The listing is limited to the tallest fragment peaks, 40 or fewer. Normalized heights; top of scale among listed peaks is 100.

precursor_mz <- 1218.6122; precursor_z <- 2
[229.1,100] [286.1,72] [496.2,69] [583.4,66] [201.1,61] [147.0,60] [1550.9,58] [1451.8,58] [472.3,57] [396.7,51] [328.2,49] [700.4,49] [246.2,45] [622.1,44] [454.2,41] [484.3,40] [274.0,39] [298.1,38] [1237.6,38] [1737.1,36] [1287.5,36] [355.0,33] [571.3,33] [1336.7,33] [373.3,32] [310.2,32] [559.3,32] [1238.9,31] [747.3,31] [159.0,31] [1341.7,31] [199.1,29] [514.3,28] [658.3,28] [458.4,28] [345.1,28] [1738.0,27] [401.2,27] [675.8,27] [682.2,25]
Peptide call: EVVADSVWVDVKDSC(+57.02)MGTLVVK
Probability: 0.99
Chemical formula: C106H174N26O35S2
Calculated mass: 2435.2076 Da
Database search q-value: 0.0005
Protein's organism: Bos taurus
Neutral mass: 2435.210 Da
Order not fixed by the main ion series: E1-V2, A4-D5, S6-V7, K12-C15, M16-G17
What each peak is:
ion	m/z
y1	147.0
Imm-W	159.0
a2	201.1
b2	229.1
y2	246.2
b3-H2O	310.2
b3	328.2
y3	345.1
y4	458.4
b5-H2O	496.2
b5	514.3
y5	559.3
b7-H2O	682.2
b7	700.4
y7	747.3
y11	1237.6
y12	1336.7
y13	1451.8
y14	1550.9

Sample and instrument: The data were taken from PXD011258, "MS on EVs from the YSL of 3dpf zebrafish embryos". In terms of species, the sample is from Danio rerio. The protease used was trypsin. Spectra from LTQ Orbitrap, fragmentation method HCD. Fragments were measured at unit resolution, so match them within 0.5 m/z.